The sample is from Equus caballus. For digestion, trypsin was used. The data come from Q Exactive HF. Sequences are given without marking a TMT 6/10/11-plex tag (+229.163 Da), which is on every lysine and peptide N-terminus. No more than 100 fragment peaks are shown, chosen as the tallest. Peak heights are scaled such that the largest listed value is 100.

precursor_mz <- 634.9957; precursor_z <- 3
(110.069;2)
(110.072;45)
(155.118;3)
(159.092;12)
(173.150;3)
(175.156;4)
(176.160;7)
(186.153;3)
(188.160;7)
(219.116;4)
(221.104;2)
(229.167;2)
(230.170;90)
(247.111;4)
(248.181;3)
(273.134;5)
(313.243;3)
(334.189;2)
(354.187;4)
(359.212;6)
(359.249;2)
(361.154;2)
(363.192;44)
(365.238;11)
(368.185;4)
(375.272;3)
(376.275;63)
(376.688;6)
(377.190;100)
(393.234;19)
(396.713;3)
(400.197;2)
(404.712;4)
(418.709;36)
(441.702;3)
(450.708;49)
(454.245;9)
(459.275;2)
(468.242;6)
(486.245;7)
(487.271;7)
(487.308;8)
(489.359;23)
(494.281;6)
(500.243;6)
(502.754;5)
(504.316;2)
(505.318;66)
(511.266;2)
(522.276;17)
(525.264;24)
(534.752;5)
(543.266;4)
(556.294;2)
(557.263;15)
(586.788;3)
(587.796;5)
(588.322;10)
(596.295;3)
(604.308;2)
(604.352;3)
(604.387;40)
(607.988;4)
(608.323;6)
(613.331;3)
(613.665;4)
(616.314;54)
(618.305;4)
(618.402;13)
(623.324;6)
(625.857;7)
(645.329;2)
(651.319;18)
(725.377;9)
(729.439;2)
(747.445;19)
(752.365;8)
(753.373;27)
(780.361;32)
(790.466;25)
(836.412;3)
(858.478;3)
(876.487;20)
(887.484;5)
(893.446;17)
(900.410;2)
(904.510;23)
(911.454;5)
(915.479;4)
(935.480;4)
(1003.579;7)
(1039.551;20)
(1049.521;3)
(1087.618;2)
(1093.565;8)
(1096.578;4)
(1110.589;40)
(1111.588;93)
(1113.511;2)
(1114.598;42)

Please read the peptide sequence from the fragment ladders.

The neutral mass calculated from the precursor m/z 634.9957 and charge 3+ is 1901.965 Da.

y ions read from the C-terminal end; the starting point is water plus a proton (19.018):
y1 376.275: +357.257 = K(+229.16)
y2 505.318: +129.043 = E
y3 604.387: +99.069 = V
y4 790.466: +186.079 = W
y5 904.510: +114.044 = N
y6 1003.579: +99.069 = V
Last y ion to whole peptide (MH+): 899.39 = an open gap

The b ladder begins at 1.007 (a proton) and is read from the N-terminus:
b1 359.212: +358.205 = E with the terminal +229.16
b2 487.271: +128.059 = Q
b3 616.314: +129.043 = E
b4 753.373: +137.059 = H
b5 900.410: +147.037 = M(+15.99)
b7 1113.511: +213.101 = a gap that may be N + V (this step gives no order)

Peptide matched to the spectrum: EQEHM[+15.9949]VNWVEK, computed mass 1901.971 Da.

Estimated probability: 99%
What each peak is:
y1 376.275
y2 505.318
y3 604.387
y4 790.466
y5 904.510
y6 1003.579
b1 359.212
b2 487.271
b3 616.314
b4 753.373
b4 2+ 377.190
b5 900.410
b5 2+ 450.708
b6 2+ 500.243
b7 1113.511
b7 2+ 557.263
y1-NH3 359.249
y2-H2O 487.308
y5-NH3 887.484
b4-H2O 2+ 368.185
b5-CH4SO 836.412
b5-H2O 2+ 441.702
b6-CH4SO 935.480
b7-CH4SO 1049.521
a2 459.275
a3 588.322
a4 725.377
p-CH4SO 3+ 613.665
int M[+15.9949]V-CO 219.116
int M[+15.9949]V 247.111
int M[+15.9949]VN 361.154
int VNW 400.197
H immonium 110.072
W immonium 159.092
intact tag 230.170